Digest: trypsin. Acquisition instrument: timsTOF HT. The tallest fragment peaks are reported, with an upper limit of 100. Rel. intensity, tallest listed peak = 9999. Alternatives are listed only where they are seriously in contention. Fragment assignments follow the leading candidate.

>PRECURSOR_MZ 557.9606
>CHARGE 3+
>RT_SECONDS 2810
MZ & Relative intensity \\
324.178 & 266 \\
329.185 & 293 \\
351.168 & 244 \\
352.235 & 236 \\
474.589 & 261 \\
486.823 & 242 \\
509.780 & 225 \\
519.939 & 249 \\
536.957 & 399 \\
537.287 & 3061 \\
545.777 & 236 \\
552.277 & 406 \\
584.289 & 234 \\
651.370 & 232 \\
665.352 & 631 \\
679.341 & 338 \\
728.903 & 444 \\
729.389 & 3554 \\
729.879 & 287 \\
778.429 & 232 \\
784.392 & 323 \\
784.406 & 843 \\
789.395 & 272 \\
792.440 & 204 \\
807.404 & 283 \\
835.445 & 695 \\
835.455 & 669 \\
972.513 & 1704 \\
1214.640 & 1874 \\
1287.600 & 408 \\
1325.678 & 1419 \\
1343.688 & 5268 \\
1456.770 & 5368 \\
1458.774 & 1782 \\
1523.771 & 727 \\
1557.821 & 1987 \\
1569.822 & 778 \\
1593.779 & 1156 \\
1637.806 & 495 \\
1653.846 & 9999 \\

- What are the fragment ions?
  537.287 [y4], 665.352 [y5 +Q], 778.429 [y6 +L], 835.455 [y7 +G], 972.513 [y8 +H], 1214.640 [y10 +EL], 1343.688 [y11 +E], 1456.770 [y12 +L], 1557.821 [y13 +T], 329.185 [b3 +NTL], 1325.678 [y11-H2O], 552.277 [precursor-NH3 3+]

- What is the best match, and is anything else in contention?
  NTLEELHGLQPQHR - very high, 99%

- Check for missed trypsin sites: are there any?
  None were missed.

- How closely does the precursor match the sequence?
  Using the theoretical m/z of 557.9569, one obtains an error of +6.6 ppm.